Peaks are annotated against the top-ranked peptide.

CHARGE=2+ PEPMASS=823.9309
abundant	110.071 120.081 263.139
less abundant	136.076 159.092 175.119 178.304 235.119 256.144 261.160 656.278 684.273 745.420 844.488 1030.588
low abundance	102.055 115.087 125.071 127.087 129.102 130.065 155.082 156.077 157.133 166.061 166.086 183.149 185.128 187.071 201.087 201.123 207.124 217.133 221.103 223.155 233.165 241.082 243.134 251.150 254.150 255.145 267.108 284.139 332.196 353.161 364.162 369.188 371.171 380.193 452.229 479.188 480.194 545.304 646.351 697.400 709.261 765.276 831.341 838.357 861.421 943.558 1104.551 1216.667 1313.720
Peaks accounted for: imm(E) at 102.055, imm(F) at 120.081, imm(W) at 159.092, y1 at 175.119, b2 at 187.071, y2-NH3 at 255.145, internal PWS-H2O at 353.161, internal PWS at 371.171, y5 at 545.304, y6 at 646.351, y7 at 745.420, y8 at 844.488, y9 at 943.558, y10 at 1030.588, y11 at 1216.667, y12 at 1313.720
ID: GEFPWSVVVTSVSPR
Confidence: high
PTMs: none | Molecular formula: C76H115N19O22 | Precursor mass error: +0.5 ppm | Bond coverage: 10 of 14 | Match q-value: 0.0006 | Protein match: Peptidase S1 domain-containing protein (O3P69_011371, A0AAW0T5B5) | Residues: 190-204 | Organism: Scylla paramamosain | Specificity: one end was not made by the enzyme | Order not shown by the fragments: G1-E2, S11-P14

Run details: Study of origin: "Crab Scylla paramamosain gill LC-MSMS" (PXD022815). Organism(s): Scylla paramamosain. Digestion of the proteins employed trypsin. Instrument: Orbitrap Fusion Lumos, HCD.